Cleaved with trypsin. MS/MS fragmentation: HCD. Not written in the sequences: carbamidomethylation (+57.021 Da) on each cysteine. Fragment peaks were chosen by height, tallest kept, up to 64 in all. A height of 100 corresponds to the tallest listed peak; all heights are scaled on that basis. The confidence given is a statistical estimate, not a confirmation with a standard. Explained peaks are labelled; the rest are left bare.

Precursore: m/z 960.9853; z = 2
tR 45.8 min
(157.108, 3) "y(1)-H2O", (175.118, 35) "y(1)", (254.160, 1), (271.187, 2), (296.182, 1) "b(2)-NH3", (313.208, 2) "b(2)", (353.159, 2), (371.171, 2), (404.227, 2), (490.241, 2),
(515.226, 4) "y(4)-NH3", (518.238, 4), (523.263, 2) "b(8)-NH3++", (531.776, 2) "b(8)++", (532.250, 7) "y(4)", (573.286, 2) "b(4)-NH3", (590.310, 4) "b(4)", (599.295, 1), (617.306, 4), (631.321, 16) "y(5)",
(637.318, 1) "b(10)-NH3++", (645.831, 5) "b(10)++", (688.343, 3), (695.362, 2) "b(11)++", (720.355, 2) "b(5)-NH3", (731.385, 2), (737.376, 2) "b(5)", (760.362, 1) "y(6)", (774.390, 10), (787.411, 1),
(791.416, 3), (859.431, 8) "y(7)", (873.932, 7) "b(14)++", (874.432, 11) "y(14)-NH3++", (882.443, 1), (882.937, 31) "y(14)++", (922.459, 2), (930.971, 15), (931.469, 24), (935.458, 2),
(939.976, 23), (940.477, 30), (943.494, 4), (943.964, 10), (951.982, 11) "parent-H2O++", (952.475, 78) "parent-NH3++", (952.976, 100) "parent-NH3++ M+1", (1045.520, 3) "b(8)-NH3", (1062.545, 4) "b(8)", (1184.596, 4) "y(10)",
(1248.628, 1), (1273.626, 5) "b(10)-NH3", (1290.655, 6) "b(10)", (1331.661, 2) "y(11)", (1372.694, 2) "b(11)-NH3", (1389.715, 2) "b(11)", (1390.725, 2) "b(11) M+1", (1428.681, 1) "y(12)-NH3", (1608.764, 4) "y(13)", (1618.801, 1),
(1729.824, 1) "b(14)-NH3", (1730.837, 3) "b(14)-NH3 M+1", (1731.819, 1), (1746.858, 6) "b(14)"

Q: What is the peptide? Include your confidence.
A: RRYNFPVEVEVPMER - almost certain, 99%

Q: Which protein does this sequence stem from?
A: DNA-dependent protein kinase catalytic subunit (PRKDC, P78527), residues 1986 to 2000.